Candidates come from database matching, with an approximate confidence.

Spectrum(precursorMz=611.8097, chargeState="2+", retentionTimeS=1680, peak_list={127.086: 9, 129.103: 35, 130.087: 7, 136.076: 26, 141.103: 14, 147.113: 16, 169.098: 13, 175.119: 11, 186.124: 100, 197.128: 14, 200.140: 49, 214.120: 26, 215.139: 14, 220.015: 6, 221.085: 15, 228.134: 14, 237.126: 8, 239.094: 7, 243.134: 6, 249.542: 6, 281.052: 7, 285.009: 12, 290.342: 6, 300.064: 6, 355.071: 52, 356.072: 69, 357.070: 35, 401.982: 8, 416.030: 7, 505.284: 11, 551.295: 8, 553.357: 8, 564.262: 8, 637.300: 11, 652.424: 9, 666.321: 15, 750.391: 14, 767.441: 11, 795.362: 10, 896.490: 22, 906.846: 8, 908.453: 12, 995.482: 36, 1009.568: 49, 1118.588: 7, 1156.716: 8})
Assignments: {"136.076": "Y immonium", "175.119": "y1+", "200.140": "a2+", "228.134": "b2+", "551.295": "y4+", "666.321": "y5+", "795.362": "y6+", "908.453": "y7+", "995.482": "y8+"}
Sequence: NISLEDYVNR
Confidence: firm, 99%
Competing matches: none close
Modified residues: none
Precursor error: +4.8 ppm
Cleavages seen: 6 of 9
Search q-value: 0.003
Observed mass: 1221.605 Da

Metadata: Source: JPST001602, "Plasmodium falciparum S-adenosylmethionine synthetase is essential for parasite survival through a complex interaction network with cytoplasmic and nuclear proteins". Conditions of this sample: organism: Plasmodium falciparum; strain: NF54; extract: streptavidin pull-down of biotinylated proteins; method: nanoLC-MS/MS Orbitrap Exploris 480 DDA positive mode. Proteins were subjected to digestion with trypsin. Tandem mass spectra were obtained by HCD.